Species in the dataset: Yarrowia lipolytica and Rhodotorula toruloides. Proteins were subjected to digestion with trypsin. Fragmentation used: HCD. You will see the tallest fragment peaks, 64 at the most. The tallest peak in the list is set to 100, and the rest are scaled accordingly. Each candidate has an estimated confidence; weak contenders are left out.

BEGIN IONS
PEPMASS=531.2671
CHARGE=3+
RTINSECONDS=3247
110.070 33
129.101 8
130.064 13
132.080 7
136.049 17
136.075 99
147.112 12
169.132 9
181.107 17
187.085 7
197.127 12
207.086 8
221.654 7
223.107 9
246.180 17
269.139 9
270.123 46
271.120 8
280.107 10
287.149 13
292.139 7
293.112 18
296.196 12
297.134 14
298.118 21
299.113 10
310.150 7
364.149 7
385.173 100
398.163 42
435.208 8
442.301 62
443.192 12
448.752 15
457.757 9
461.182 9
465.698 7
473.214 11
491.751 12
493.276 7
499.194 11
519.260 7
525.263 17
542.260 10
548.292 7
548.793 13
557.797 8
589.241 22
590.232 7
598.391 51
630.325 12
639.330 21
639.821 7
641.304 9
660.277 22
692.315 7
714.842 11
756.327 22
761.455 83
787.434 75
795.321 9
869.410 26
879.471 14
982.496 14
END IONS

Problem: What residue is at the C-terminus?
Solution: Residue: lysine (K).

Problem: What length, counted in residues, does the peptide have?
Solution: Residues: 13.

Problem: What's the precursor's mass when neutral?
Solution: The m/z less the proton mass (1.00728), all multiplied by 3, is 1590.779 Da.

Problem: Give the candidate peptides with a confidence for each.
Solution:
- QWYEAH[Oxidation]YGVPVVK	fairly confident

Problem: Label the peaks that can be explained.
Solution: 147.112 -> y1, 246.180 -> y2, 442.301 -> y4, 221.654 -> y4++, 598.391 -> y6, 761.455 -> y7, 457.757 -> y8++, 493.276 -> y9++, 557.797 -> y10++, 639.330 -> y11++, 129.101 -> y1-H2O, 548.793 -> y10-H2O++, 630.325 -> y11-H2O++, 297.134 -> b2-H2O, 298.118 -> b2-NH3, 461.182 -> b3-NH3, 589.241 -> b4-H2O, 660.277 -> b5-H2O, 287.149 -> a2, 525.263 -> parent-H2O+++, 169.132 -> int. VP-CO, 197.127 -> int. VP, 293.112 -> int. YE, 296.196 -> int. VPV, 364.149 -> int. YEA, 473.214 -> int. H[Oxidation]YGV, 110.070 -> imm(H), 136.075 -> imm(Y)